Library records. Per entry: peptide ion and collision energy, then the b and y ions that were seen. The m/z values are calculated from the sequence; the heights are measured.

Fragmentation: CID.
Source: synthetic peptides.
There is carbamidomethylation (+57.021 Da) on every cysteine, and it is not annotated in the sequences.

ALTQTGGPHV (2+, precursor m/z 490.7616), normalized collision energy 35
863.437 14 "b9"
796.395 569 "y8"
726.378 2 "b8"
695.347 157 "y7"
629.325 21 "b7"
572.304 74 "b6"
567.289 306 "y6"
515.282 135 "b5"
466.241 367 "y5"
455.243 74 "y9²⁺"
432.222 108 "b9²⁺"
414.235 94 "b4"
409.219 211 "y4"
398.701 999 "y8²⁺"
352.198 57 "y3"
348.177 14 "y7²⁺"
286.176 130 "b3"
284.148 2 "y6²⁺"
255.145 16 "y2"
185.128 159 "b2"

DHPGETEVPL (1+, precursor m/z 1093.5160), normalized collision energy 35
978.489 42 "y9"
962.421 42 "b9"
865.369 999 "b8"
841.430 138 "y8"
766.300 165 "b7"
744.377 1 "y7"
687.356 1 "y6"
637.258 16 "b6"
558.313 1 "y5"
536.210 19 "b5"
457.266 1 "y4"
407.167 2 "b4"
350.146 1 "b3"
328.223 1 "y3"

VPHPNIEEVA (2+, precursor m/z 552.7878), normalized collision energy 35
1015.521 32 "b9"
916.452 537 "b8"
908.447 6 "y8"
787.410 57 "b7"
771.388 41 "y7"
658.367 50 "b6"
560.293 4 "y5"
545.283 72 "b5"
508.264 999 "b9²⁺"
503.254 31 "y9²⁺"
458.730 421 "b8²⁺"
394.208 7 "b7²⁺"
334.187 52 "b3"
318.166 23 "y3"
273.145 1 "b5²⁺"
197.128 3 "b2"
189.123 64 "y2"